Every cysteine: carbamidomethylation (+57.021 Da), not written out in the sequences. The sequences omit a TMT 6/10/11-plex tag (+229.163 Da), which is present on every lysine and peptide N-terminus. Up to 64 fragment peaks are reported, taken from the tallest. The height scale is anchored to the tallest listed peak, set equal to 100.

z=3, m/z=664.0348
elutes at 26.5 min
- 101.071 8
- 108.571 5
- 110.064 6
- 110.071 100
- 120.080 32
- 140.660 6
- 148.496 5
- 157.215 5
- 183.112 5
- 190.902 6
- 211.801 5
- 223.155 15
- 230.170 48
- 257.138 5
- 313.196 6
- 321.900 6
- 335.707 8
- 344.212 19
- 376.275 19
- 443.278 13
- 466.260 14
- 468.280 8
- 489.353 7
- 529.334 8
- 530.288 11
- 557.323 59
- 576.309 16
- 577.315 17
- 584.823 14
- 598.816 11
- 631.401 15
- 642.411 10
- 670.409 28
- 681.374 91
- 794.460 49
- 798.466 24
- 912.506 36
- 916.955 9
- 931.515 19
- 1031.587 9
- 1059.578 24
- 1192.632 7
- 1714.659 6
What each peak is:
376.275	y1
681.374	y3
794.460	y4
931.515	y5
466.260	y5^2
1192.632	y7
344.212	b1
443.278	b2
557.323	b3
670.409	b4
798.466	b5
912.506	b6
1059.578	b7
598.816	b8^2
577.315	y2-17
529.334	a3
642.411	a4
1031.587	a7
101.071	Imm-Q
110.071	Imm-H
120.080	Imm-F
230.170	intact tag
Best candidate: NVNIQNFHISW[Dioxidation]K (low); or NVNIQNFHLSW[Dioxidation]K (low)
These differ only by I and L, which have the same mass.
Observed mass: 1989.083 Da

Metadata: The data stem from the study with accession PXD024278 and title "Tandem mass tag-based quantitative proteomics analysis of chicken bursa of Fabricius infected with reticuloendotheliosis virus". Organism of origin: Gallus gallus. Sample conditions: strain: specific-pathogen-free chicken; material: bursa of Fabricius; fraction: 8. Peptides were generated by digestion with trypsin. Fragment spectra were generated by HCD and measured on Q Exactive Plus.